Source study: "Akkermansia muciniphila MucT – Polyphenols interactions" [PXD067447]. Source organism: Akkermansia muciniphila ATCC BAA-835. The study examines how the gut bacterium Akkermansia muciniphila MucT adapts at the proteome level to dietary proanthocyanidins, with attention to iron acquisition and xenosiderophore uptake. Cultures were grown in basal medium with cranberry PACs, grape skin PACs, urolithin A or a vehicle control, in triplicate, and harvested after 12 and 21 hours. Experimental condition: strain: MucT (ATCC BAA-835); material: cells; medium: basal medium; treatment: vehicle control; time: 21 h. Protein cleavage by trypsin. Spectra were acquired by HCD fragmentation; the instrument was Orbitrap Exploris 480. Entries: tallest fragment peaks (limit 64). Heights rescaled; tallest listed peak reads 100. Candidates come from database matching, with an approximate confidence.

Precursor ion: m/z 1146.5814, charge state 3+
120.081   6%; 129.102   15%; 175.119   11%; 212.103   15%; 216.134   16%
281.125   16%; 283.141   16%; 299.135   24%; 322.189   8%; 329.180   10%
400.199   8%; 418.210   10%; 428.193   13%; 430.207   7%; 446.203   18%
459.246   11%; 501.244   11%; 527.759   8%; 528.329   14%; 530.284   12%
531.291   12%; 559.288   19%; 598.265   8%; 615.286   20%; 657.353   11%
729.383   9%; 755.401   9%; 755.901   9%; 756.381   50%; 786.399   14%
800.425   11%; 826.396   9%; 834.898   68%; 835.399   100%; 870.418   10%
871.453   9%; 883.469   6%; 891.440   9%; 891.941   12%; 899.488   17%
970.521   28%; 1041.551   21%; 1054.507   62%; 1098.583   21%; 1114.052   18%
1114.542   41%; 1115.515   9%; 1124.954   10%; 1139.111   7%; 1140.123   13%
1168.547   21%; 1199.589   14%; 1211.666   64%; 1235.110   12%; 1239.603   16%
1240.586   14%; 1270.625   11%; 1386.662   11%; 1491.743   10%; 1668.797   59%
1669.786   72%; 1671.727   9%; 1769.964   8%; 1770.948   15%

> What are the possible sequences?
GAISKAEELAAGLPNSFIPGQFANPSNPEAHFR (secure, 99%)

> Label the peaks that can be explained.
175.119: y1
322.189: y2
459.246: y3
530.284: y4
756.381: y6
870.418: y7
1054.507: y9
527.759: y9²⁺
1168.547: y10
1239.603: y11
1386.662: y12
1668.797: y15
834.898: y15²⁺
891.440: y16²⁺
1114.052: y20²⁺
329.180: b4
657.353: b7
786.399: b8
899.488: b9
970.521: b10
1041.551: b11
1098.583: b12
1211.666: b13
755.401: b16²⁺
1769.964: b18
826.396: y15-NH3²⁺
212.103: internal PN
216.134: internal SK
281.125: internal PNS-H2O
283.141: internal PGQ
299.135: internal PNS
430.207: internal PGQF
446.203: internal PNSF
501.244: internal PGQFA
559.288: internal PNSFI
615.286: internal PGQFAN
120.081: immonium F
755.901: b16²⁺ isotope
835.399: y15²⁺ isotope
891.941: y16²⁺ isotope
1669.786: y15 isotope

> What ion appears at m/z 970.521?
The identity of the m/z 970.521 peak is b10: the first 10 residues (GAISKAEELA), charge 1+.

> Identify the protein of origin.
Cysteine synthase (Amuc_2014, B2UP53), residues 126 to 158.

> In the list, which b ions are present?
b4, b7, b8, b9, b10, b11, b12, b13, b16 and b18.